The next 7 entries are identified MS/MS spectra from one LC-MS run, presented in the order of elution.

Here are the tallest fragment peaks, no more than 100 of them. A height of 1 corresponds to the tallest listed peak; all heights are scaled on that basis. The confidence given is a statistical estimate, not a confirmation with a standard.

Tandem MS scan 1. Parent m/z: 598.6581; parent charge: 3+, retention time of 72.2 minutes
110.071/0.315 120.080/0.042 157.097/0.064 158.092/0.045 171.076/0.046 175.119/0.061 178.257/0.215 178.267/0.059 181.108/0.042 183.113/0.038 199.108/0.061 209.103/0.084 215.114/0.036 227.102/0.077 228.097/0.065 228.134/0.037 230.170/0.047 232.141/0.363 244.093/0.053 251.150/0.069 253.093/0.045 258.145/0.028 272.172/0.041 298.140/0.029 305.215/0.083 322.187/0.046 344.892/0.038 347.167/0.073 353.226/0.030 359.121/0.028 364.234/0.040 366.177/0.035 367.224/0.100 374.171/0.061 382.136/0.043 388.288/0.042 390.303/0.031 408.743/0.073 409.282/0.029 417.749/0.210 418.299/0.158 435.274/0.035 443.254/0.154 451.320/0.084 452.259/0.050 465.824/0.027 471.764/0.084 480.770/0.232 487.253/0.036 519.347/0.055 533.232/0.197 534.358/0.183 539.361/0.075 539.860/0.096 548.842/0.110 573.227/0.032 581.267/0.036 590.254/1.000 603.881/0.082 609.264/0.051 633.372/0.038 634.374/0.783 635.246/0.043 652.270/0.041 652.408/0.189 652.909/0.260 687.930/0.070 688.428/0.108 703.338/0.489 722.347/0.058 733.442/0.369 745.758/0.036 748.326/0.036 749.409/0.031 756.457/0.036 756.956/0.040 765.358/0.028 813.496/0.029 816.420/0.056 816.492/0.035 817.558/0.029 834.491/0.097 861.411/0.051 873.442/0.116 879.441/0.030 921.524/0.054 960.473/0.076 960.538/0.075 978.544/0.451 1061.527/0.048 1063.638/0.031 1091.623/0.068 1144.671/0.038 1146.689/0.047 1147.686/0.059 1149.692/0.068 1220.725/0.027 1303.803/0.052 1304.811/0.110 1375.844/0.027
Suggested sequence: [+304.2071]-ITDVTSGLLGGEDGR, firm
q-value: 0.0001; Organism: Mus musculus; Order not shown by the fragments: G11-E12
Ion assignments: 158.092: y1-NH3+, 175.119: y1+, 215.114: y2-NH3+, 228.134: int. LGG, 232.141: y2+, 244.093: int. GGE, 258.145: int. SGL, 305.215: intact tag, 347.167: y3+, 359.121: int. GGED, 390.303: a1+, 418.299: b1+, 519.347: b2+, 533.232: y5+, 573.227: y6-NH3+, 590.254: y6+, 634.374: b3+, 703.338: y7+, 733.442: b4+, 816.420: y8+, 834.491: b5+, 873.442: y9+, 921.524: b6+, 960.473: y10+, 960.538: b7-H2O+, 978.544: b7+, 1061.527: y11+, 1063.638: a8+, 1091.623: b8+

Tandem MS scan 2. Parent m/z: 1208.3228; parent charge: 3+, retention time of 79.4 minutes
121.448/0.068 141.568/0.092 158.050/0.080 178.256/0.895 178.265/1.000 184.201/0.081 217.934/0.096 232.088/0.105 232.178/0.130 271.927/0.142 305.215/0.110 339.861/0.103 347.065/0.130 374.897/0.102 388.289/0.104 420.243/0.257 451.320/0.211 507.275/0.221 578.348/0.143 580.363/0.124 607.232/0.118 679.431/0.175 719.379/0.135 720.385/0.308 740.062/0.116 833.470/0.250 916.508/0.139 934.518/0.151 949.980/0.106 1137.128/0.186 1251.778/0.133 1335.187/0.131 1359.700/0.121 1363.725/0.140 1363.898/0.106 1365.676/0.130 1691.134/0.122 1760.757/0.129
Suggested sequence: [+304.2071]-DSVNLTWTEPASDGGSK[+304.2071]VTNYIVEK[+304.2071], good
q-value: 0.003; Organism: Mus musculus; Order not shown by the fragments: V3-N4, W7-E9, P10-I22
Ion assignments: 305.215: intact tag, 420.243: b1+, 451.320: y1+, 507.275: b2+, 578.348: a3+, 580.363: y2+, 679.431: y3+, 720.385: b4+, 833.470: b5+, 916.508: b6-H2O+, 934.518: b6+, 1137.128: y16++

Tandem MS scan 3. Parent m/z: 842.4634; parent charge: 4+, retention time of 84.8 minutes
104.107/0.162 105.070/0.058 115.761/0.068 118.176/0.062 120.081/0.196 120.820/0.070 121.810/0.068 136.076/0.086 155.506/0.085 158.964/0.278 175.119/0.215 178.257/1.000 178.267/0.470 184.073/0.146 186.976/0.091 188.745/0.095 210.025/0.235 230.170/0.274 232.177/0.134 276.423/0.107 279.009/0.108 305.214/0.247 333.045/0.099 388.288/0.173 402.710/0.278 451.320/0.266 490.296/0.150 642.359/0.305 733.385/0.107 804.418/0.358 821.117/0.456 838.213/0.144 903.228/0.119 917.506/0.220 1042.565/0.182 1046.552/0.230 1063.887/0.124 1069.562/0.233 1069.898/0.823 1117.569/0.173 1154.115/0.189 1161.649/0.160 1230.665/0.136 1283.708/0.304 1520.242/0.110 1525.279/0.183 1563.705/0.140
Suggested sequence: [+304.2071]-NAENAIEALK[+304.2071]EYEPEMGK[+304.2071]VYR, good
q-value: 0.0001; Order not shown by the fragments: N1-A2, E3-N4, K10-E13, P14-Y20
Ion assignments: 136.076: imm(Y), 175.119: y1+, 305.214: intact tag, 490.296: b2+, 642.359: y8++, 733.385: b4+, 804.418: b5+, 838.213: precursor-NH3++++, 917.506: b6+, 1042.565: b13++, 1046.552: b7+, 1117.569: b8+, 1230.665: b9+, 1283.708: y8+

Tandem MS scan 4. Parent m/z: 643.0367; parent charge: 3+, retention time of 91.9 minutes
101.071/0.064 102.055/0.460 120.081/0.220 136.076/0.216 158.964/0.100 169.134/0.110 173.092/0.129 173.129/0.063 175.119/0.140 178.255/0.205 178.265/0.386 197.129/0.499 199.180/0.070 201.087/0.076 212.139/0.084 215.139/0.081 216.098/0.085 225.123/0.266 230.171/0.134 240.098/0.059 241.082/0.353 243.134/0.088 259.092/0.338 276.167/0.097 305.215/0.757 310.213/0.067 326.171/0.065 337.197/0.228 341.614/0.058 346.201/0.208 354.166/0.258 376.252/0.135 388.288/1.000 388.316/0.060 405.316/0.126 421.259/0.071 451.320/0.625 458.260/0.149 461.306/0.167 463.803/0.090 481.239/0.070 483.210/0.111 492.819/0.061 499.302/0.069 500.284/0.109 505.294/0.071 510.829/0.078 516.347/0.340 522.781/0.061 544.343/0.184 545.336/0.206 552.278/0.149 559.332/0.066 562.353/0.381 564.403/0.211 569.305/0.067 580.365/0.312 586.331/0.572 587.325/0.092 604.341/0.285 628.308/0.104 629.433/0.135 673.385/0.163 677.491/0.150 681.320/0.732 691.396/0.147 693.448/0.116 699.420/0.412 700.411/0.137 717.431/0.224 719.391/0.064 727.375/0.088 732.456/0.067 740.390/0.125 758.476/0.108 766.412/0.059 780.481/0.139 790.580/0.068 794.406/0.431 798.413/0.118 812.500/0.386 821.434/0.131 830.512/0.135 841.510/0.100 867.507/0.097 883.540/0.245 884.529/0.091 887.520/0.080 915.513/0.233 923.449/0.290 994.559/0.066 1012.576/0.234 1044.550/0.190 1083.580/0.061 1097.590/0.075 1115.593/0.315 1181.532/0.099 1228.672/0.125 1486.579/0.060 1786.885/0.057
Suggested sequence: [+304.2071]-RTHLASDDLYK[+304.2071], good
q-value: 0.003; Organism: Mus musculus; Order not shown by the fragments: R1-T2, S6-Y10
Ion assignments: 136.076: imm(Y), 305.215: intact tag, 451.320: y1+, 522.781: y6++, 544.343: b2-H2O+, 545.336: b2-NH3+, 562.353: b2+, 699.420: b3+, 812.500: b4+, 883.540: b5+, 1044.550: y6+, 1097.590: y7-H2O+, 1115.593: y7+, 1228.672: y8+

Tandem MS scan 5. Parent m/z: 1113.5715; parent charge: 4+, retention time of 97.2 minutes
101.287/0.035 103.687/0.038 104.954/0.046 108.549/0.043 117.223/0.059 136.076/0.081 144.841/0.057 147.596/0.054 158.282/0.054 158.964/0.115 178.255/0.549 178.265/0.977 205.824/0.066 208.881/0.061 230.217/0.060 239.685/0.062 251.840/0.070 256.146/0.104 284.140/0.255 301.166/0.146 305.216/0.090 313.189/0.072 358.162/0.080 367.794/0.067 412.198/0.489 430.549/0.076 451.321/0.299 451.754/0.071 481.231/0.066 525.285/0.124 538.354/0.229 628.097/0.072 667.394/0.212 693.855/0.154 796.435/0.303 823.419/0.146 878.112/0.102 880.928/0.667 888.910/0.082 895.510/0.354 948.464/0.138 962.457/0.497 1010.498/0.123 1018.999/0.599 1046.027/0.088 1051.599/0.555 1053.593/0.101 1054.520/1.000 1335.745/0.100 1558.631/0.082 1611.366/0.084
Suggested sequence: [+304.2071]-C[+57.0215]K[+304.2071]MNEDTGTDYLAPWQLAQVADGGGIGVVEESK[+304.2071], good
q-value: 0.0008; Organism: Mus musculus; Order not shown by the fragments: C1-D6, T7-T9, P14-D22, G23-I26, G27-V28
Ion assignments: 136.076: imm(Y), 256.146: int. PW-CO, 284.140: int. PW, 305.216: intact tag, 313.189: int. QLA, 358.162: int. VEE, 412.198: int. PWQ, 451.321: y1+, 525.285: int. PWQL, 538.354: y2+, 667.394: y3+, 693.855: b6++, 796.435: y4+, 823.419: b9++, 880.928: b10++, 895.510: y5+, 962.457: b11++, 1010.498: b12-NH3++, 1018.999: b12++, 1051.599: y7+, 1054.520: b13++, 1335.745: y11+

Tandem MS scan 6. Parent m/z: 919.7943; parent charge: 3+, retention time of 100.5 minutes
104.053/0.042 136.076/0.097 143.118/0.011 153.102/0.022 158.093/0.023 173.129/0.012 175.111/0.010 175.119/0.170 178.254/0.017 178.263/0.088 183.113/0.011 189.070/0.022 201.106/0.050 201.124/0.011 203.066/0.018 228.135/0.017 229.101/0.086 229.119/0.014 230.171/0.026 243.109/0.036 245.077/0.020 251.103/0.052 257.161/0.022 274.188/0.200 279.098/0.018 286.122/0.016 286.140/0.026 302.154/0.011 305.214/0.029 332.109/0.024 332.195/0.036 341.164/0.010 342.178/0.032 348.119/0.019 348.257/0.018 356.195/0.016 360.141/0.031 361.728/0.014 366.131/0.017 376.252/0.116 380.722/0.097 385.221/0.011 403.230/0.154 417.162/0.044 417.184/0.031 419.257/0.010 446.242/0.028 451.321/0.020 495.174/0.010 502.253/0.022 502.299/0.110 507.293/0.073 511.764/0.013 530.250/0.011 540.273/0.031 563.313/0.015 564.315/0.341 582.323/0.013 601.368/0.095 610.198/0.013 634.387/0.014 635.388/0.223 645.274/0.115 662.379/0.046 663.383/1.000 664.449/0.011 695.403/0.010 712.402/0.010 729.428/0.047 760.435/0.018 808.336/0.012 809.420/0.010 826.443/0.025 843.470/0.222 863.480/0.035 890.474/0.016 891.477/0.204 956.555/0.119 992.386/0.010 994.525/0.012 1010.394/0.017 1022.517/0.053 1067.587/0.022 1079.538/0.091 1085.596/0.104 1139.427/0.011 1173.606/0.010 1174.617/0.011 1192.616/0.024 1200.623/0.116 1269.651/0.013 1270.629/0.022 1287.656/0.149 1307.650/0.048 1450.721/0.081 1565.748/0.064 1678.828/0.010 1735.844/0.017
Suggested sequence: [+304.2071]-AMGVPMMGLDYSDEINQVVEVR, firm
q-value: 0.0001; Organism: Mus musculus; Order not shown by the fragments: none
Ion assignments: 104.053: imm(M), 136.076: imm(Y), 158.093: y1-NH3+, 175.119: y1+, 189.070: int. MG, 201.106: int. PM-CO, 201.124: int. LD-CO, 203.066: int. SD, 228.135: int. IN, 229.101: int. PM, 229.119: int. LD, 243.109: int. NQ, 245.077: int. DE, 251.103: int. YS, 257.161: y2-NH3+, 274.188: y2+, 279.098: int. DY, 286.140: int. GLD, 302.154: int. MGL, 305.214: intact tag, 332.109: int. SDE, 342.178: int. NQV, 348.119: int. DYS-H2O, 348.257: a1+, 356.195: int. INQ, 360.141: int. PMM, 366.131: int. DYS, 376.252: b1+, 385.221: y3-H2O+, 403.230: y3+, 417.162: int. PMMG, 417.184: int. MGLD, 495.174: int. YSDE, 502.299: y4+, 507.293: b2+, 530.250: int. PMMGL, 564.315: b3+, 601.368: y5+, 635.388: a4+, 645.274: int. PMMGLD, 663.383: b4+, 712.402: y6-NH3+, 729.428: y6+, 760.435: b5+, 826.443: y7-NH3+, 843.470: y7+, 863.480: a6+, 891.477: b6+, 956.555: y8+, 994.525: a7+, 1022.517: b7+, 1067.587: y9-H2O+, 1079.538: b8+, 1085.596: y9+, 1174.617: b9-H2O+, 1192.616: b9+, 1200.623: y10+, 1269.651: y11-H2O+, 1270.629: y11-NH3+, 1287.656: y11+, 1307.650: b10+, 1450.721: y12+, 1565.748: y13+, 1678.828: y14+, 1735.844: y15+

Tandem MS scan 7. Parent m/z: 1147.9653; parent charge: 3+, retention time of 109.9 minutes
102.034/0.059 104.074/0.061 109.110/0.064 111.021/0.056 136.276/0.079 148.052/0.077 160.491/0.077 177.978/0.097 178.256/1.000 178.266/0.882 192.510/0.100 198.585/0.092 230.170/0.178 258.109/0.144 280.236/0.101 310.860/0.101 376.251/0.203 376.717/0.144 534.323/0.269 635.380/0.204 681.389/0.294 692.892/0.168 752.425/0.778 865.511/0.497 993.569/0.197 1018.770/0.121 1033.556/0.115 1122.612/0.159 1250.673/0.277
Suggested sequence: [+304.2071]-ASAFALQEQPVVNAVIDDATK[+304.2071]EVVYR, good
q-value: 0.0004; Organism: Mus musculus; Order not shown by the fragments: S2-A3, P10-D17, A19-R26
Ion assignments: 258.109: int. QE, 376.251: b1+, 534.323: b3+, 635.380: y8++, 681.389: b4+, 692.892: y9++, 752.425: b5+, 865.511: b6+, 993.569: b7+, 1122.612: b8+, 1250.673: b9+

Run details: The sample was taken from Mus musculus. Conditions of this sample: material: heart. Digestion enzyme: trypsin. Tandem mass spectra were obtained on Orbitrap Fusion Lumos by means of HCD fragmentation.